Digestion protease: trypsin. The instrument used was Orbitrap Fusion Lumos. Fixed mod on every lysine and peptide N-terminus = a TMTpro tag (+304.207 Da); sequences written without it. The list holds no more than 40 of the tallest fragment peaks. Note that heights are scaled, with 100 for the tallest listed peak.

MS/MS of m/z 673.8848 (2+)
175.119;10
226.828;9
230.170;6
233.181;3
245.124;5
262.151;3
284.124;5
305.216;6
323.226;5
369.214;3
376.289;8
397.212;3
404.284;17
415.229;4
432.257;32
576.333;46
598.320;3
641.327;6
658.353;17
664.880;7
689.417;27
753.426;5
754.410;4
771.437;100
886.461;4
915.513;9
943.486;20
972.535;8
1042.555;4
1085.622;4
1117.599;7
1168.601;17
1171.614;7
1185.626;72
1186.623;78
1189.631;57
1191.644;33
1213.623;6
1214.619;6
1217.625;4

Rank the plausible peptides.
VGDLPEGLSR (almost certain, 99%)

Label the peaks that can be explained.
{"y1": 175.119, "y2-NH3": 245.124, "y2": 262.151, "internal-PEG": 284.124, "tag ion": 305.216, "a1": 376.289, "internal-LPEG": 397.212, "b1": 404.284, "y4-NH3": 415.229, "y4": 432.257, "b3": 576.333, "y6-NH3": 641.327, "y6": 658.353, "precursor-H2O^2": 664.880, "b4": 689.417, "y7-H2O": 753.426, "y7-NH3": 754.410, "y7": 771.437, "y8": 886.461, "b6": 915.513, "y9": 943.486, "b7": 972.535, "b8": 1085.622}

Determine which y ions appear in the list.
y1, y2, y4, y6, y7, y8 and y9.

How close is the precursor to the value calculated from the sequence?
Theory gives m/z 673.8836; the error is then +1.8 ppm.